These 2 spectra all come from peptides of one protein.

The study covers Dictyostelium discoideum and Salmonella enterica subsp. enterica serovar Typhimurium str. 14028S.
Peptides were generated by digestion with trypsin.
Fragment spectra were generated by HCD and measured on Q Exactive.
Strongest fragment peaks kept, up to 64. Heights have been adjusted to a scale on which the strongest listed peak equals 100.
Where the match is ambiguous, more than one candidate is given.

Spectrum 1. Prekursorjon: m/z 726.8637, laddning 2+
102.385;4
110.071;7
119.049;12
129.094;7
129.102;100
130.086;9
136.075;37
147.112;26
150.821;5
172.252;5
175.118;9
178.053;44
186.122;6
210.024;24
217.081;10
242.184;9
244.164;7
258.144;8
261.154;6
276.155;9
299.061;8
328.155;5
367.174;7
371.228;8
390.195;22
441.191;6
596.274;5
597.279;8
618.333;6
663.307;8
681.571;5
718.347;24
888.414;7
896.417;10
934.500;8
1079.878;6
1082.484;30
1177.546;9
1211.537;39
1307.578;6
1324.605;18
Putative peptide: KLQ(+0.98)GEYTELNEK [99%]
Assignments:
| m/z | ion |
|---|---|
| 129.102 | y1-H2O |
| 1211.537 | y10 |
| 136.075 | imm(Y) |
| 1082.484 | y9 |
| 147.112 | y1 |
| 718.347 | precursor-NH3(2+) |
| 390.195 | y3 |
| 1324.605 | y11 |
| 896.417 | y7 |
| 276.155 | y2 |
| 242.184 | b2 |
| 1177.546 | b10 |
| 130.086 | y1-NH3 |
| 597.279 | y10-H2O(2+) |
| 371.228 | b3 |
| 258.144 | y2-H2O |
| 1307.578 | y11-NH3 |

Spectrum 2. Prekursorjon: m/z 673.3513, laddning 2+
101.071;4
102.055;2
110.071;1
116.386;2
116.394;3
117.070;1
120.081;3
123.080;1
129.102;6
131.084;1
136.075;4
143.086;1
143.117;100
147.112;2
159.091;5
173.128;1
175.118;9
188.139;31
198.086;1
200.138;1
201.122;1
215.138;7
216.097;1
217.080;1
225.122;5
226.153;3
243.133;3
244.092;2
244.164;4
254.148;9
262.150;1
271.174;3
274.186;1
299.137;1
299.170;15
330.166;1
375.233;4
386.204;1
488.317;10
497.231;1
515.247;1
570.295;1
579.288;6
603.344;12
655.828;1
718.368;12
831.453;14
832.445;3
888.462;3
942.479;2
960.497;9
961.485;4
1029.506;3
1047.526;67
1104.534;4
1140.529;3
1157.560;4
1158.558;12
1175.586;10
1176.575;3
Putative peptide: (+57.02)-LQSELDDLTVR [85%]
Assignments:
| m/z | ion |
|---|---|
| 143.117 | a1 |
| 1047.526 | y9 |
| 299.170 | b2 |
| 831.453 | y7 |
| 718.368 | y6 |
| 603.344 | y5 |
| 1158.558 | y10-NH3 |
| 488.317 | y4 |
| 1175.586 | y10 |
| 960.497 | y8 |
| 175.118 | y1 |
| 215.138 | int. LT |
| 579.288 | y10-H2O(2+) |
| 225.122 | int. EL-H2O |
| 375.233 | y3 |
| 101.071 | imm(Q) |
| 271.174 | a2 |
| 243.133 | int. EL |
| 1029.506 | y9-H2O |
| 942.479 | y8-H2O |
| 102.055 | imm(E) |
| 515.247 | b4 |
| 386.204 | b3 |
| 497.231 | b4-H2O |
| 198.086 | int. QS-H2O |
| 330.166 | int. SEL |
| 201.122 | int. TV |
| 217.080 | int. SE |
| 216.097 | int. QS |
| 274.186 | y2 |
| 173.128 | int. TV-CO |

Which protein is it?
Myosin-2 heavy chain (mhcA, P08799, Dictyostelium discoideum).